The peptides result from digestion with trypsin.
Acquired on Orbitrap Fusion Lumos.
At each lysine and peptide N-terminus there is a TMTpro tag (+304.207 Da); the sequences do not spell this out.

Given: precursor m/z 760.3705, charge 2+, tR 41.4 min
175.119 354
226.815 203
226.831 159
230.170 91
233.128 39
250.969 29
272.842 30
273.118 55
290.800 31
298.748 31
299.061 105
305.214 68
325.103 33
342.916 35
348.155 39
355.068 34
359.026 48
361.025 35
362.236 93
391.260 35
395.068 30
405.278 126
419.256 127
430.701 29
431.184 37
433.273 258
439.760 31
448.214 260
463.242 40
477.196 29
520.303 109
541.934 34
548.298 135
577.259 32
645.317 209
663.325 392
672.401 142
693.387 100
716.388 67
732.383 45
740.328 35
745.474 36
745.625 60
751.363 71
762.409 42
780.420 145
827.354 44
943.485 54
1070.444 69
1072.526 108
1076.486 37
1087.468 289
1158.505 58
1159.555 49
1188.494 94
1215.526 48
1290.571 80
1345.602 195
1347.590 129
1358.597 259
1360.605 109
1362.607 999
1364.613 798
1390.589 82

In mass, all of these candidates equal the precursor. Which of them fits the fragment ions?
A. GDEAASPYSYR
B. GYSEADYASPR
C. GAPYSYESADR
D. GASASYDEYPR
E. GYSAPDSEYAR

Option C, GAPYSYESADR. In terms of matched b and y ions, the counts are 4 for A, 4 for B, 14 for C, 7 for D and 6 for E.

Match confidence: very strong
Assigned peaks: 175.119 (y1), 273.118 (y2-NH3), 305.214 (cleaved tag), 348.155 (internal-PYS), 362.236 (b1), 405.278 (a2), 431.184 (y4-NH3), 433.273 (b2), 448.214 (y4), 577.259 (y5), 693.387 (b4), 740.328 (y6), 751.363 (prec-H2O(2+)), 762.409 (b5-H2O), 780.420 (b5), 827.354 (y7), 943.485 (b6), 1070.444 (y9-NH3), 1072.526 (b7), 1087.468 (y9), 1158.505 (y10), 1159.555 (b8)